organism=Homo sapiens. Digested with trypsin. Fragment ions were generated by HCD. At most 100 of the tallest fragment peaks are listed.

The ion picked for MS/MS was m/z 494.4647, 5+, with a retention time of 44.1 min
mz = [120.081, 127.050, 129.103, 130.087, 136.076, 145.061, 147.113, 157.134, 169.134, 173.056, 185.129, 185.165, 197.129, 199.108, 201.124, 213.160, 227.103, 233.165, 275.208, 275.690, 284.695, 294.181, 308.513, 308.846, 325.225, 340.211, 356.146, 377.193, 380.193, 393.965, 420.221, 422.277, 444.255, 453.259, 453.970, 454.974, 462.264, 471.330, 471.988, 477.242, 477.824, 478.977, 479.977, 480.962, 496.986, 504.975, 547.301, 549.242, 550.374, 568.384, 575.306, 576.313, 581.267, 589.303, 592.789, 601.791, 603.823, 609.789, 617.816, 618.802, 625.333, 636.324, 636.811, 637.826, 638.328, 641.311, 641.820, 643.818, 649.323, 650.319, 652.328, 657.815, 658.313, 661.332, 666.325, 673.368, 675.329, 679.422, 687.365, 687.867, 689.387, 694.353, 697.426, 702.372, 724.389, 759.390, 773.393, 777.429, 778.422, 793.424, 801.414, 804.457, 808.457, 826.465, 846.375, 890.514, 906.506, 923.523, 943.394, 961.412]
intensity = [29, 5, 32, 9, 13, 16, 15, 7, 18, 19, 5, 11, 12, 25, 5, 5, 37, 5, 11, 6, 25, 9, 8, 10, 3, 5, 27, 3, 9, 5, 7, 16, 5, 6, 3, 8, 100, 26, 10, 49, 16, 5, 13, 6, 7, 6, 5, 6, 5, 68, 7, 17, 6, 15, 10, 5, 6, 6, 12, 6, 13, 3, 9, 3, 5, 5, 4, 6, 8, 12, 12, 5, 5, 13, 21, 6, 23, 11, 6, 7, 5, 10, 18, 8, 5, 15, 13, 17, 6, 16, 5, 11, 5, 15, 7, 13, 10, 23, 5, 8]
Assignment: DGGYRPAEDKIFPVPEEPPVKK
Match confidence: firm
Mods: none
Calculated mass: 2467.2747 Da
Precursor error: +5.0 ppm
Explained intensity: 57%
Source protein: E3 SUMO-protein ligase ZBED1 (ZBED1, O96006)
Location: 510-531
Species: Homo sapiens
Stretches of unproven order: D1-G2, G3-R5, P6-E8, K10-I11, P13-V14, P19-V20
Explained peaks: 120.081 = imm(F), 129.103 = y1-H2O, 130.087 = y1-NH3, 136.076 = imm(Y), 145.061 = a2, 147.113 = y1, 169.134 = internal-PV-CO, 173.056 = b2, 197.129 = internal-PV, 199.108 = internal-PE-CO, 227.103 = internal-PE, 275.208 = y2, 284.695 = y5^2, 294.181 = internal-PVP, 308.513 = y8^3, 325.225 = internal-PVK, 340.211 = y6-H2O^2, 356.146 = internal-PEE, 377.193 = internal-GYR, 422.277 = internal-PPVK, 453.259 = y8-H2O^2, 462.264 = y8^2, 471.330 = y4, 549.242 = b5, 568.384 = y5, 592.789 = b11-H2O^2, 601.791 = b11^2, 649.323 = internal-PVPEEP, 666.325 = b12-H2O^2, 675.329 = b12^2, 697.426 = y6, 773.393 = b14^2, 808.457 = y7-H2O, 826.465 = y7, 846.375 = b8, 923.523 = y8, 943.394 = b9-H2O, 961.412 = b9